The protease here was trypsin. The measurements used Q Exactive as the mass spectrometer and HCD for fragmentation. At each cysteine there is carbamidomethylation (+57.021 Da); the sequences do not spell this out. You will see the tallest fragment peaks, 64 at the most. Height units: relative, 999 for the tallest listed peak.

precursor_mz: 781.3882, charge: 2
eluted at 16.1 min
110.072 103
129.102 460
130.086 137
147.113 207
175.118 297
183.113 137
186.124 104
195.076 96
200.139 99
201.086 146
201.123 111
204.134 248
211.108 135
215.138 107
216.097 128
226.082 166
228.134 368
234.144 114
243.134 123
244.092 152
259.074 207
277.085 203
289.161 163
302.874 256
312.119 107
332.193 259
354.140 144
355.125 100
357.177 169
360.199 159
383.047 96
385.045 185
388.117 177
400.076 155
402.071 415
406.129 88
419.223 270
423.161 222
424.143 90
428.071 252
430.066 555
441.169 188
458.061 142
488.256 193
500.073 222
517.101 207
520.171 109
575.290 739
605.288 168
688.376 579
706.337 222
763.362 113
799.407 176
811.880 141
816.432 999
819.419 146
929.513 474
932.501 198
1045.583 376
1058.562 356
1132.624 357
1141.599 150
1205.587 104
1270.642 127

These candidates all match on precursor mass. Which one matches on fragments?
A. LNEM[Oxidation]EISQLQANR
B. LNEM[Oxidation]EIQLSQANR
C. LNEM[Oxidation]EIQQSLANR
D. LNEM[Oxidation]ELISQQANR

LNEM[Oxidation]EIQLSQANR, labeled B.

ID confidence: near certain
Fragment matches: 816.432 [y7], 575.290 [y5], 688.376 [y6], 929.513 [y8], 228.134 [b2], 1058.562 [y9], 175.118 [y1], 488.256 [y4], 388.117 [EM[Oxidation]E-H2O internal], 799.407 [y7-NH3], 357.177 [b3], 289.161 [y2], 360.199 [y3], 1141.599 [y10-CH4SO], 211.108 [b2-NH3], 1270.642 [y11-CH4SO], 520.171 [NEM[Oxidation]E internal], 1205.587 [y10], 200.139 [a2], 406.129 [EM[Oxidation]E internal]